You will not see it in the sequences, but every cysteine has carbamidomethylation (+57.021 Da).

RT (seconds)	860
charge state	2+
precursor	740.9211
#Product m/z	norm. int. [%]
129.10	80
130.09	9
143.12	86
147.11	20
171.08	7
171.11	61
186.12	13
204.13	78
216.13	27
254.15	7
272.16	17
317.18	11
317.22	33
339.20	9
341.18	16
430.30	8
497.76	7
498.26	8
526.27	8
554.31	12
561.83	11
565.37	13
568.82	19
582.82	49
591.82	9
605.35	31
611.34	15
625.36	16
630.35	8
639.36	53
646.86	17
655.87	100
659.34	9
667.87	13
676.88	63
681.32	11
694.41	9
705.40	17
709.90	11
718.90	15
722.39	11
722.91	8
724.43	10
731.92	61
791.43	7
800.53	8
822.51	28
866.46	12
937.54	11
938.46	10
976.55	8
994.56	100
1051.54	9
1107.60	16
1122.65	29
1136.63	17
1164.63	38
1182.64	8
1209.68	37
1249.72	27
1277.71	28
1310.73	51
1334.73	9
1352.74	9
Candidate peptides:
1. AVTSKGDKELLIGK with a sodium ion in place of a proton (+21.982 Da); the site is not settled (good)
Neutral mass: 1479.828 Da
Peaks accounted for:
| m/z | ion |
|---|---|
| 129.10 | y1-18 |
| 130.09 | y1-17 |
| 143.12 | a2 |
| 147.11 | y1 |
| 171.11 | b2 |
| 186.12 | y2-18 |
| 204.13 | y2 |
| 216.13 | internal SK |
| 254.15 | b3-18 |
| 272.16 | b3 |
| 317.18 | internal TSK |
| 317.22 | y3 |
| 341.18 | b4-18 |
| 430.30 | y4 |
| 526.27 | b10^2+ |
| 561.83 | y10^2+ |
| 582.82 | b11^2+ |
| 605.35 | y11^2+ |
| 630.35 | b12-18^2+ |
| 639.36 | b12^2+ |
| 646.86 | y12-18^2+ |
| 655.87 | y12^2+ |
| 659.34 | b7 |
| 667.87 | b13^2+ |
| 694.41 | y6 |
| 705.40 | y13^2+ |
| 731.92 | precursor-18^2+ |
| 822.51 | y7 |
| 937.54 | y8 |
| 938.46 | b9 |
| 976.55 | y9-18 |
| 994.56 | y9 |
| 1051.54 | b10 |
| 1122.65 | y10 |
| 1136.63 | a11 |
| 1164.63 | b11 |
| 1209.68 | y11 |
| 1249.72 | a12 |
| 1277.71 | b12 |
| 1310.73 | y12 |
| 1334.73 | b13 |

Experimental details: Species sampled: Mus musculus. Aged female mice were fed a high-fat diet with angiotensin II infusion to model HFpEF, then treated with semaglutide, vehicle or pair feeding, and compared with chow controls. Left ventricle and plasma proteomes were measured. Sample details: material: blood plasma. Proteolytic enzyme: trypsin. Peptide fragmentation: HCD.